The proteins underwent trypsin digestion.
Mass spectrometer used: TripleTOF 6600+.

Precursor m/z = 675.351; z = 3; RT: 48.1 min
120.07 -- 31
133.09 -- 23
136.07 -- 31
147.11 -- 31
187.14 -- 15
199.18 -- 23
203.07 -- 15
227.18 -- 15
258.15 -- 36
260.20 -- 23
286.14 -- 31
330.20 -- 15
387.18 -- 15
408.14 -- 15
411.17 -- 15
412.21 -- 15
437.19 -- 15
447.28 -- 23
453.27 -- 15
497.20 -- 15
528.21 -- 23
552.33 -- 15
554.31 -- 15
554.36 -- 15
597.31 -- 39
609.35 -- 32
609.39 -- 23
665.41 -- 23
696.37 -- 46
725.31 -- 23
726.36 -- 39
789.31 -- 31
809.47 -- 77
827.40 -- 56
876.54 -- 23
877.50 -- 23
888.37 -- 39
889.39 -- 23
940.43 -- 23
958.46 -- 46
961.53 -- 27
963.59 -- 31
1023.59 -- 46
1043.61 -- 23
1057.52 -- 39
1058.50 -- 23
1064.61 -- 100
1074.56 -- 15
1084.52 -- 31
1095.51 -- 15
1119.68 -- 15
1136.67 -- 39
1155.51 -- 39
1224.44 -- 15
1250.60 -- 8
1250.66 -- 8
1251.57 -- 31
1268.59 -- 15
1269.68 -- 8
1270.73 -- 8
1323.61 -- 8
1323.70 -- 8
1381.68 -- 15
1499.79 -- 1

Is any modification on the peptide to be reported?
None.

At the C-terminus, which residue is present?
Lysine, i.e. K.

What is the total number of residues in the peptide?
Peptide length = 16 residues.

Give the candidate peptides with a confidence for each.
YEDFYAVLTLLSYWLK
How sure: firm

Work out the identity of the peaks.
147.11 y1 +K | 260.20 y2 +L | 609.35 y4 +YW | 696.37 y5 +S | 809.47 y6 +L | 1023.59 y8 +TL | 1136.67 y9 +L | 408.14 b3 +YED | 789.31 b6 +FYA | 888.37 b7 +V | 453.27 y7-17^2 | 1084.52 b9-18 | 437.19 int(SYW) | 136.07 Imm-Y

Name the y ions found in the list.
y1, y2, y4, y5, y6, y8 and y9.

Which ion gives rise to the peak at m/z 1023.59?
The ion at m/z 1023.59 is y8, corresponding to the last 8 residues (TLLSYWLK), charge 1+.

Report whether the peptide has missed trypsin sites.
The peptide contains none.